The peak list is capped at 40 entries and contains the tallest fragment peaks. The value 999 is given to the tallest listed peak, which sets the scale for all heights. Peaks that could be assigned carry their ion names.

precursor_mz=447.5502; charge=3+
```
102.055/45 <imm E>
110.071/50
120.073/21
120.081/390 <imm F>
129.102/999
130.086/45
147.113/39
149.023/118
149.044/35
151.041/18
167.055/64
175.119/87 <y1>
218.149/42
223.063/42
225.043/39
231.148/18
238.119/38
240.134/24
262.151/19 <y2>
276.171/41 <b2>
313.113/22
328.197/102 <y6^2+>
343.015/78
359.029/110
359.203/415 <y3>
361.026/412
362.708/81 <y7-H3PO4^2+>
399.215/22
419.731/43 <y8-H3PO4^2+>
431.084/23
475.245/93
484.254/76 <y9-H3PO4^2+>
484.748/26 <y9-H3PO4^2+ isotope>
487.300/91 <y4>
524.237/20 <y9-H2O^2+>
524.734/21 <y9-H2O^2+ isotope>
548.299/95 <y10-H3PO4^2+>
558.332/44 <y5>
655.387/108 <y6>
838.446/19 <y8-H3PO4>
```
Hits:
1. FKENS[+79.9663]PAKPSR (prob. 99%)
Modifications: phosphorylation on S5; Matched intensity: 42%; Backbone bonds with an ion: 7 of 10

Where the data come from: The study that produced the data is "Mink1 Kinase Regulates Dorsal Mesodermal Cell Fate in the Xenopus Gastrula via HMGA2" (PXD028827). The sample is from Xenopus tropicalis. Conditions of this sample: material: whole embryo lysate, soluble fraction; genotype: mink1 crispant; treatment: Cas9 with mink1 sgRNA injection; time: stage 10. Instrument for these spectra: LTQ Orbitrap Elite.